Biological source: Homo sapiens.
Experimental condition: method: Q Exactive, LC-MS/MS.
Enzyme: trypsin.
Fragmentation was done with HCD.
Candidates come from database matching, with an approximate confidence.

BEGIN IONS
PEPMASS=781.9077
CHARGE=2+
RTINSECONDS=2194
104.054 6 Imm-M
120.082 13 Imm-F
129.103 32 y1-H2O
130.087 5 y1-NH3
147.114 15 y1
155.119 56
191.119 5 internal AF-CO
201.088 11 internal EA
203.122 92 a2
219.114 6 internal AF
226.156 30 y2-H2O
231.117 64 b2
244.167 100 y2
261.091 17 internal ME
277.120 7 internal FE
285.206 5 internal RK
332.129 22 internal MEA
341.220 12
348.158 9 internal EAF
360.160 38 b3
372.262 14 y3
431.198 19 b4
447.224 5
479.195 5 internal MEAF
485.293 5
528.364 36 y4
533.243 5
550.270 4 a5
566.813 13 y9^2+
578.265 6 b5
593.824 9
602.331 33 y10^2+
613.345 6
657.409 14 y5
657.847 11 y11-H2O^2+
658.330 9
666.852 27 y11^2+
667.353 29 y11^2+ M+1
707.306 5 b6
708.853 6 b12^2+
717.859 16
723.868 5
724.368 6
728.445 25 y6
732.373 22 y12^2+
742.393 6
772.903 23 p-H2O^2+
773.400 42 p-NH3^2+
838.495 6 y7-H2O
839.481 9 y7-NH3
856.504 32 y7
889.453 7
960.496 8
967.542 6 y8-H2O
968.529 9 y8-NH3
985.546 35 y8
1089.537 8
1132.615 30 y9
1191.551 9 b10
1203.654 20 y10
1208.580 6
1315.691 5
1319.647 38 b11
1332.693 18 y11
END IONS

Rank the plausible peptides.
VMEAFEQAERKPK, probability 0.99

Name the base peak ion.
m/z 244.167: y2, the last 2 residues (PK), charge 1+.